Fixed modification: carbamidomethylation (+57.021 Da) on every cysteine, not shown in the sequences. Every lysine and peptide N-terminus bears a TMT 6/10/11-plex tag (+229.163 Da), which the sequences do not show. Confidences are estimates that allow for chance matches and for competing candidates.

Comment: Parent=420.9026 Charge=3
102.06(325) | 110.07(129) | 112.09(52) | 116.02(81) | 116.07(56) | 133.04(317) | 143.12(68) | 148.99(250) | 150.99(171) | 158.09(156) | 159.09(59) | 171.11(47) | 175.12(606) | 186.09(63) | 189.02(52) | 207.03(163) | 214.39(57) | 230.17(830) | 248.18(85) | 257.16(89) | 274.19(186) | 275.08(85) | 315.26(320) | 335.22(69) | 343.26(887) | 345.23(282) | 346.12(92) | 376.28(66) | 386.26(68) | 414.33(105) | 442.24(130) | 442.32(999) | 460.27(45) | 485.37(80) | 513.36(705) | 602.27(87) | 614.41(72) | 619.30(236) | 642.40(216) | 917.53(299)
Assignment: IVAECNAVR - near certain, 99%
Theoretical neutral mass: 1259.6859 Da; Precursor error: +0.1 ppm; Cleavages seen: 7 of 8; Neutral mass: 1259.686 Da
Fragment matches:
| m/z | ion |
|---|---|
| 442.32 | b2 |
| 343.26 | b1 |
| 230.17 | whole tag |
| 513.36 | b3 |
| 175.12 | y1 |
| 102.06 | imm(E) |
| 315.26 | a1 |
| 133.04 | imm(C(cam)) |
| 345.23 | y3 |
| 619.30 | y5 |
| 642.40 | b4 |
| 274.19 | y2 |
| 158.09 | y1-NH3 |
| 442.24 | y4-NH3 |
| 414.33 | a2 |
| 346.12 | CNA internal |
| 257.16 | y2-NH3 |
| 602.27 | y5-NH3 |
| 275.08 | CN internal |
| 485.37 | a3 |
| 614.41 | a4 |
| 143.12 | VA-CO internal |
| 186.09 | NA internal |
| 112.09 | imm(R-NH3) |
| 171.11 | VA internal |

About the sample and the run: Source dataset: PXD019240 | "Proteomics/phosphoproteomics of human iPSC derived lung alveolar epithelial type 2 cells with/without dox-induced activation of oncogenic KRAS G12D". This one is from Homo sapiens. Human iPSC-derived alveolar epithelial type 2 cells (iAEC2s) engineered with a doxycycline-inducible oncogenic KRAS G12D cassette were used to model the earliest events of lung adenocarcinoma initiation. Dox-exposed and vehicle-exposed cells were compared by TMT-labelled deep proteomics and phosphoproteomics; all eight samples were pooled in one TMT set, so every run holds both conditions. Tryptic digestion, TMT 10-plex labelling of eight samples, pooling, basic reversed-phase HPLC into 12 fractions; each fraction analysed directly for proteome and after phosphopeptide enrichment; HCD on Q Exactive HF-X; MaxQuant/Andromeda peak lists. Experimental condition: strain: iPSC line with NKX2-1 GFP and SFTPC tdTomato reporters; material: iPSC-derived alveolar epithelial type 2 cells; genotype: doxycycline-inducible KRAS G12D in AAVS1; extract: whole proteome; tmt mix: doxycycline vs vehicle. Enzymatic digestion was performed using trypsin. Acquisition was done on Q Exactive HF-X. Where isotope peaks gave a fragment's charge, it was converted to its singly charged m/z.